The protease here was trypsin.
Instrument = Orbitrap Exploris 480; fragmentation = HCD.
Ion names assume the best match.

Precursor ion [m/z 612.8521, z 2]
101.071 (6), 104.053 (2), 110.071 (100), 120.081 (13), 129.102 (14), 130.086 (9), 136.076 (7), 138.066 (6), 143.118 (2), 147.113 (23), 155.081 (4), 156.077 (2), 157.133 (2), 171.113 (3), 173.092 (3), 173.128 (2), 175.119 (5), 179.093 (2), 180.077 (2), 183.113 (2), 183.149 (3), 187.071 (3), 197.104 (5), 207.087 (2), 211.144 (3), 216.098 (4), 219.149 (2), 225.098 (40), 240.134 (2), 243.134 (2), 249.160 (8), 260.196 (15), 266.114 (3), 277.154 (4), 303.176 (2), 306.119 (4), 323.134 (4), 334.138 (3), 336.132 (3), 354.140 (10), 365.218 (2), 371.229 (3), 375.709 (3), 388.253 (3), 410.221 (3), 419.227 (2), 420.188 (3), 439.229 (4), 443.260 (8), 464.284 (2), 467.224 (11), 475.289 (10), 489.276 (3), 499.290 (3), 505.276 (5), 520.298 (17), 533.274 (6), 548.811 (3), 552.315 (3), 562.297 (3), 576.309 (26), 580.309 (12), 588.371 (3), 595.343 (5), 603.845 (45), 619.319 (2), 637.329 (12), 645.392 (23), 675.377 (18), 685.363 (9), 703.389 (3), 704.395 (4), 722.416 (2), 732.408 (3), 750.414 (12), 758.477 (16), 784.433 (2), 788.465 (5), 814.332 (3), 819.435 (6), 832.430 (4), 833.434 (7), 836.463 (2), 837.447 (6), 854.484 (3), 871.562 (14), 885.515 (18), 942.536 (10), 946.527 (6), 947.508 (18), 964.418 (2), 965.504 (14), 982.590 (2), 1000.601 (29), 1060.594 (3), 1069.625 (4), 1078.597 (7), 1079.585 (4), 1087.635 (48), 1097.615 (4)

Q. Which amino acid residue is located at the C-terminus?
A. That is lysine (K).

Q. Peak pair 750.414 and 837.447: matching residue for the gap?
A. A difference of 87.033 is observed; it matches serine (S), residue mass 87.032.

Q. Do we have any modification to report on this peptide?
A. None.

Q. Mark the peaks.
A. Imm-Q = 101.07, Imm-H = 110.07, y1-H2O = 129.10, y1-NH3 = 130.09, internal-LG-CO = 143.12, y1 = 147.11, internal-LG = 171.11, a2 = 197.10, b2-H2O = 207.09, internal-SQ = 216.10, b2 = 225.10, internal-EL = 243.13, y2 = 260.20, b3-H2O = 336.13, b3 = 354.14, y3-NH3 = 371.23, b7++ = 375.71, y3 = 388.25, b8-H2O++ = 410.22, b8++ = 419.23, a4 = 439.23, b4 = 467.22, y4 = 475.29, a5 = 552.32, b5-H2O = 562.30, b5 = 580.31, y5 = 588.37, parent-H2O++ = 603.85, b6-H2O = 619.32, b6 = 637.33, y6 = 645.39, a7 = 722.42, b7-H2O = 732.41, b7 = 750.41, y7 = 758.48, b8-H2O = 819.44, b8 = 837.45, y8 = 871.56, b9 = 965.50, y9-H2O = 982.59, y9 = 1000.60, y10-H2O = 1069.63, b10 = 1078.60, y10 = 1087.64

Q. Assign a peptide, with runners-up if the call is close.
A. HSELLGLSQIK
Confidence in the match: high, 99%
Further peaks fit a co-eluting peptide: EGPGPLVSSVAGR/2 at m/z 613.33, with y1 = 175.12, b2 = 187.07, y3 = 303.18, y5 = 489.28, y6 = 576.31, y7 = 675.38, y8 = 788.47, y9 = 885.52, y10 = 942.54